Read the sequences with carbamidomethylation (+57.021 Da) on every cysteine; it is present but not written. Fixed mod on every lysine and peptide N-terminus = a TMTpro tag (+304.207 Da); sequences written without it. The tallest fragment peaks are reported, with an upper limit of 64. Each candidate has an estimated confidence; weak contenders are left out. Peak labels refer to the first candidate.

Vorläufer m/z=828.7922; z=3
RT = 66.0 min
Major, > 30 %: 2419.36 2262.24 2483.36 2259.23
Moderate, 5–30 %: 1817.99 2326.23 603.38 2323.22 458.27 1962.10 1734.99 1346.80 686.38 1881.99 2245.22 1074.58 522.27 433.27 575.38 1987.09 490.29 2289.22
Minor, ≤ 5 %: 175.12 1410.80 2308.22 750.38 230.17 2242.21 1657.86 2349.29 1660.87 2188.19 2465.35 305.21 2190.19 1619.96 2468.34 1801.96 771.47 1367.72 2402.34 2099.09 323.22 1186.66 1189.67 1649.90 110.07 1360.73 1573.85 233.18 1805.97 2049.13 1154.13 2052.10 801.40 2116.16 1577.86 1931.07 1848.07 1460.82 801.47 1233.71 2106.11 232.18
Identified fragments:
175.12,y1 +R
522.27,y4 +SLM[Oxidation]
750.38,y6 +ID
1410.80,y9 +IKD
1881.99,y14
2052.10,y16 +GL
433.27,b1 +Q
490.29,b2 +G
603.38,b3 +L
771.47,b5 +PA
1074.58,b8 +TSD
1619.96,b10 +IK
1734.99,b11 +D
1848.07,b12 +I
458.27,y4-64
686.38,y6-64
1233.71,y8-64
1346.80,y9-64
1649.90,y12-64
1817.99,y14-64
1931.07,y15-64
575.38,a3
305.21,whole tag
First choice: QGLPATSDIKDIDSLM[Oxidation]R 0.99
Modified residues: oxidation on M16 | Mass error: -0.1 ppm | From protein: Phospholipid-transporting ATPase (Atp8a1, A6JDA0) | Species: Rattus norvegicus | Residues whose order the peaks leave open: P4-A5, T6-D8, I9-K10, S14-M16

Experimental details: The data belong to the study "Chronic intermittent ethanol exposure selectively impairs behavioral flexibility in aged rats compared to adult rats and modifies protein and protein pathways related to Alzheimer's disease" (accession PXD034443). The sample originates from Rattus norvegicus. Recorded for this sample: material: hippocampus; time: aged (70 weeks old at start); tmt mix: ethanol gavage and water gavage rats; fraction: 1. For digestion, trypsin was used. Data acquired on Q Exactive HF.